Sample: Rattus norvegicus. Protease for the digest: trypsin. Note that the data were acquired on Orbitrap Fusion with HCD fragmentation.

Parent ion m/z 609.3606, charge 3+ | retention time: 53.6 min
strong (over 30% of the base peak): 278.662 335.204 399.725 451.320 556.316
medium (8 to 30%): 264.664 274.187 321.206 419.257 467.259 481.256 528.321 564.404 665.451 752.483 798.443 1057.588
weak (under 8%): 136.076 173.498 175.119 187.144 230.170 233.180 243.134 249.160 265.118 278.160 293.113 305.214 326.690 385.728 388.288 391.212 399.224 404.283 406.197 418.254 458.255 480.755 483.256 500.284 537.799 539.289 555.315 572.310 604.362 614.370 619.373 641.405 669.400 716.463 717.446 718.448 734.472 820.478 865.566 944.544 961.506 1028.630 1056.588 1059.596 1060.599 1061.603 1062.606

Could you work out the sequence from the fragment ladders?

The precursor has m/z 609.3606 and charge 3+, which gives a neutral mass of 1825.060 Da.

From a start of water plus a proton (19.018), the y ions read from the C-terminal end:
y1 451.320: +432.302 = K(+304.21)
y2 564.404: +113.084 = L/I
y3 665.451: +101.047 = T
y4 752.483: +87.032 = S
y5 865.566: +113.083 = L/I
y6 1028.630: +163.064 = Y
From the final y ion to the whole peptide (MH+): 797.44 = an unread stretch

b ions: N-terminus first, starting mass one proton (1.007):
b1 419.257: +418.250 = N with the terminal +304.21
b2 556.316: +137.059 = H
b3 669.400: +113.084 = L/I
b4 798.443: +129.043 = E
b5 961.506: +163.063 = Y

Match = (tmtpro)-NHLEYLSTLK(tmtpro), mass (calc.) = 1825.059 Da. The ladders do not distinguish L from I.

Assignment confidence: very high
Annotation:
m/z 136.076: imm Y
m/z 243.134: int LE
m/z 265.118: int EY-CO
m/z 278.662: b2++
m/z 293.113: int EY
m/z 305.214: whole tag
m/z 326.690: b3-NH3++
m/z 335.204: b3++
m/z 391.212: b4-NH3++
m/z 399.725: b4++
m/z 406.197: int LEY
m/z 419.257: b1
m/z 451.320: y1
m/z 481.256: b5++
m/z 528.321: a2
m/z 537.799: b6++
m/z 539.289: b2-NH3
m/z 556.316: b2
m/z 564.404: y2
m/z 572.310: b7-H2O++
m/z 641.405: a3
m/z 665.451: y3
m/z 669.400: b3
m/z 734.472: y4-H2O
m/z 752.483: y4
m/z 798.443: b4
m/z 865.566: y5
m/z 961.506: b5
m/z 1028.630: y6
m/z 1056.588: b6-H2O